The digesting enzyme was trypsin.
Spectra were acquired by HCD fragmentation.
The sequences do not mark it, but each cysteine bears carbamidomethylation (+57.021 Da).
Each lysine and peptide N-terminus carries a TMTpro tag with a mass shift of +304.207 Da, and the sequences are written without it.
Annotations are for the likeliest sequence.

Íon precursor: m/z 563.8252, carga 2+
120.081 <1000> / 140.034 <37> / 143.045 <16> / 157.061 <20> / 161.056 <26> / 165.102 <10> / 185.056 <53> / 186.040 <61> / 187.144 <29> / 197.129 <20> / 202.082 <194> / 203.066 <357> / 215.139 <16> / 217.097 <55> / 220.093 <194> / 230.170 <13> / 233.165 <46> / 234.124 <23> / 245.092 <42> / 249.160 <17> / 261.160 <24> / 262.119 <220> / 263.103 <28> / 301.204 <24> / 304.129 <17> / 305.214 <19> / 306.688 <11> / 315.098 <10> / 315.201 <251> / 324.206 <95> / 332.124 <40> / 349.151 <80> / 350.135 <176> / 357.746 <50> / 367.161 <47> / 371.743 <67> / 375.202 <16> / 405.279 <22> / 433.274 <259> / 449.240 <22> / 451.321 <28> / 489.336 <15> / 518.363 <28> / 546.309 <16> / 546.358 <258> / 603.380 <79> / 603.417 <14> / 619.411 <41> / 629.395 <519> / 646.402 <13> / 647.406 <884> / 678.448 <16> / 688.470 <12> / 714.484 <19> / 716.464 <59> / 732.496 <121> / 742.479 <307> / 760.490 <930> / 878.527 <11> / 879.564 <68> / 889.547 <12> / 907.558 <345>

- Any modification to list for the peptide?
  No, none.

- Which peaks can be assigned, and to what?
  m/z 220.093: y2
m/z 367.161: y3
m/z 433.274: b1
m/z 546.358: b2
m/z 647.406: b3
m/z 760.490: b4
m/z 907.558: b5
m/z 202.082: y2-18
m/z 203.066: y2-17
m/z 349.151: y3-18
m/z 350.135: y3-17
m/z 629.395: b3-18
m/z 742.479: b4-18
m/z 889.547: b5-18
m/z 405.279: a1
m/z 518.363: a2
m/z 619.411: a3
m/z 732.496: a4
m/z 879.564: a5
m/z 187.144: int LT-28
m/z 197.129: int LT-18
m/z 215.139: int LT
m/z 233.165: int IF-28
m/z 234.124: int FN-28
m/z 261.160: int IF
m/z 262.119: int FN
m/z 375.202: int IFN
m/z 120.081: F immonium
m/z 305.214: whole tag

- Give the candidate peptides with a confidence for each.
  QLTIFNS - probable

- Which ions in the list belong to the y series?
  y2 and y3.

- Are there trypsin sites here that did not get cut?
  No missed sites.

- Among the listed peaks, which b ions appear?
  b1, b2, b3, b4 and b5.

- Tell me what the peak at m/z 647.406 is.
  At m/z 647.406 the ion is b3, which denotes the first 3 residues (QLT), charge 1+.